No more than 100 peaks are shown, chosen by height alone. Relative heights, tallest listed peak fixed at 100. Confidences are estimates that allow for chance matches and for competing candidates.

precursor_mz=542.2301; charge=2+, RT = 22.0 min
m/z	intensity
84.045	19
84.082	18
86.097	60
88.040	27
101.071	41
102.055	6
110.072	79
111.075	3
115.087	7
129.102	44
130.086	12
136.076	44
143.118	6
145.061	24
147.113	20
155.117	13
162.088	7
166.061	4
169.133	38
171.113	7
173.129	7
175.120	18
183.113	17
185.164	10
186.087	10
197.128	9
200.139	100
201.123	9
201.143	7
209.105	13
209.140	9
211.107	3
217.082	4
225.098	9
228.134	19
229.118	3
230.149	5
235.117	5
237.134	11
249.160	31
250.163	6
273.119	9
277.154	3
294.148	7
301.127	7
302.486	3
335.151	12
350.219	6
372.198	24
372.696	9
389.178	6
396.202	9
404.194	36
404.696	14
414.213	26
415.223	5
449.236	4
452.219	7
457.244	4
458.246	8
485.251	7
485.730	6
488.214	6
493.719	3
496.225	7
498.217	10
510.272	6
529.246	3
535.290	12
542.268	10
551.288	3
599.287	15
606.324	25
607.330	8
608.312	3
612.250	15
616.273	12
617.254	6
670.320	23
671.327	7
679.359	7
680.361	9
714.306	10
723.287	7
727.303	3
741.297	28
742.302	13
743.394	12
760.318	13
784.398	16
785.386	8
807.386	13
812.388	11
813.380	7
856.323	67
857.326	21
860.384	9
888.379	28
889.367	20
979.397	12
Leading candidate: NLDENYC[+57.0215]R (prob. 99%)
Modified residues: carbamidomethylation on C7
Error: +0.5 ppm
Share of listed intensity explained: 32%
Species: Homo sapiens
Order not shown by the fragments: N1-L2
Annotation:
84.045 → imm(E-H2O)
86.097 → imm(L/I)
88.040 → imm(D)
102.055 → imm(E)
136.076 → imm(Y)
175.120 → y1
200.139 → a2
201.143 → a2 13C
211.107 → b2-NH3
228.134 → b2
335.151 → y2
498.217 → y3
612.250 → y4
723.287 → y5-H2O
741.297 → y5
742.302 → y5 13C
856.323 → y6
857.326 → y6 13C
Looks chimeric with: LYHAFSAM[+15.9949]K, charge 2, m/z 542.27; its peaks: y1 147.113, b2 277.154, y2 294.148, b3 414.213, y4 452.219, b4 485.251, y5 599.287, y6 670.320, y7 807.386

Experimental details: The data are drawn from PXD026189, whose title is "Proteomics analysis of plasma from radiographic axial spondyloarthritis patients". Sample organism: Homo sapiens. Recorded for this sample: material: depleted plasma; treatment: adalimumab; clinical group: axial spondyloarthritis, non-responder. The sample was digested using trypsin. Spectrometer: Q Exactive HF.